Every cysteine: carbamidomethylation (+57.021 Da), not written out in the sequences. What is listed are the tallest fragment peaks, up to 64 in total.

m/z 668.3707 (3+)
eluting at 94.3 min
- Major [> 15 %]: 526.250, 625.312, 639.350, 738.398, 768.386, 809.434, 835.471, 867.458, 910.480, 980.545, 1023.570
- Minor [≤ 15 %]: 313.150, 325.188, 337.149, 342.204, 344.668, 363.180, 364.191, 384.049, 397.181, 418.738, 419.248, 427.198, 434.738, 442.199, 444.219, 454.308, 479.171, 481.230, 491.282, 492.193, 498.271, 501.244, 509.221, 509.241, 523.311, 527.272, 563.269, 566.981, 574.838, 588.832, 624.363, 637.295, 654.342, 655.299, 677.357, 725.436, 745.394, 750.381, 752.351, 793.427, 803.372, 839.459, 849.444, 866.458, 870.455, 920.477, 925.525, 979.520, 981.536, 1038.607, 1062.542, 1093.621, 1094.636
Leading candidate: VLEPQSNVILTALVYGMR
Certainty: 0.99
Mods: none; Matched intensity: 69%; Bond coverage: 11 of 17
Marked peaks: 313.150 = internal PQS, 342.204 = b3, 363.180 = y3, 509.221 = y4-NH3, 526.250 = y4, 625.312 = y5, 639.350 = internal PQSNVI, 654.342 = b6, 738.398 = y6, 750.381 = b7-H2O, 768.386 = b7, 809.434 = y7, 839.459 = a8, 849.444 = b8-H2O, 867.458 = b8, 910.480 = y8, 980.545 = b9, 1023.570 = y9, 1093.621 = b10

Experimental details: Sampled organism(s): Adineta vaga. The sample: material: whole animal soluble protein extract. Digestion: trypsin. Instrument: timsTOF Pro.